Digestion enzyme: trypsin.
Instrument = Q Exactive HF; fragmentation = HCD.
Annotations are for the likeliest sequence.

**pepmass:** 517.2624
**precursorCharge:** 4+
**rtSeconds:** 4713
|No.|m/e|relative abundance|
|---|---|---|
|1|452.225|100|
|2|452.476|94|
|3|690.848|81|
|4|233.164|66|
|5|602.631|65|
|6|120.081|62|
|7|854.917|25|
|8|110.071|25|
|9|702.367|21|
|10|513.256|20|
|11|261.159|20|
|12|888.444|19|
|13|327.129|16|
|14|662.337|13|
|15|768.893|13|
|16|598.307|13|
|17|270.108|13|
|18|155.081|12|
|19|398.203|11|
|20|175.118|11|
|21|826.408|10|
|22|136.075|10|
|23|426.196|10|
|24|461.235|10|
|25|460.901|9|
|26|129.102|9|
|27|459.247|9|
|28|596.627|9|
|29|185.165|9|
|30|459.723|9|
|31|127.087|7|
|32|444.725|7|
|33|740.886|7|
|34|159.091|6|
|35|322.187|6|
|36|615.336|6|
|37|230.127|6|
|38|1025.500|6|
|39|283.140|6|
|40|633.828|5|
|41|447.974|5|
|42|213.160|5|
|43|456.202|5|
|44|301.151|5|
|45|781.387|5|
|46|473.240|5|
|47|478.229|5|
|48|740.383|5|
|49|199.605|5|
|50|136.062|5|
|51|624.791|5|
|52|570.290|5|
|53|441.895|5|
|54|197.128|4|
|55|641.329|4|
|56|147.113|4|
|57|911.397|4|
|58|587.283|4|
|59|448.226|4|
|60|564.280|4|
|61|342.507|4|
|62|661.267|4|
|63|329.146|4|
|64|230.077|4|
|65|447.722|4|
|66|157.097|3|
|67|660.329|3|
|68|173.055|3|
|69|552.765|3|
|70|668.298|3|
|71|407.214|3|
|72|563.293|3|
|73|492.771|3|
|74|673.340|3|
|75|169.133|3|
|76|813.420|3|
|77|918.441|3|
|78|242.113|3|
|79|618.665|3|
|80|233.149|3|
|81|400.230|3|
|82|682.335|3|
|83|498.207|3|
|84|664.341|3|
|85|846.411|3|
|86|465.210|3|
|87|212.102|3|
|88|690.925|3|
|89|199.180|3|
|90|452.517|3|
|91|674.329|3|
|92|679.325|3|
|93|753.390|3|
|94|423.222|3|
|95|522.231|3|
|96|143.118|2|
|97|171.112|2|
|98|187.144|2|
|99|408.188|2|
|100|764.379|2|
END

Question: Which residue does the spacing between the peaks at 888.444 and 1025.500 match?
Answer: Measured gap 137.056 versus residue mass 137.059: a match to histidine (H).

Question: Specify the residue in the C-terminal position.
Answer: Arginine, written R.

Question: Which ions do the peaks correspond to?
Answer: [(175.12, "y1"), (322.19, "y2"), (459.25, "y3"), (230.13, "y3++"), (615.34, "y5"), (702.37, "y6"), (888.44, "y7"), (444.73, "y7++"), (1025.50, "y8"), (513.26, "y8++"), (342.51, "y8+++"), (598.31, "y10++"), (633.83, "y11++"), (662.34, "y12++"), (441.90, "y12+++"), (690.85, "y13++"), (460.90, "y13+++"), (740.38, "y14++"), (768.89, "y15++"), (826.41, "y16++"), (854.92, "y17++"), (602.63, "y18+++"), (452.23, "y18++++"), (261.16, "b2"), (587.28, "b6"), (682.34, "y13-NH3++"), (846.41, "y17-NH3++"), (233.16, "a2"), (127.09, "int PG-CO"), (129.10, "int GV-CO"), (143.12, "int GL-CO"), (155.08, "int PG"), (157.10, "int GV"), (171.11, "int GL"), (173.06, "int GD"), (230.08, "int GDG"), (270.11, "int PGD"), (327.13, "int PGDG"), (329.15, "int GDGV"), (426.20, "int PGDGV"), (110.07, "immonium H"), (120.08, "immonium F"), (159.09, "immonium W"), (452.48, "y18++++ M+1"), (461.24, "y13+++ M+1"), (740.89, "y14++ M+1")]

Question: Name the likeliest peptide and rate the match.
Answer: FLPGDGVGGAGLHWSGVHFR - firm, 99%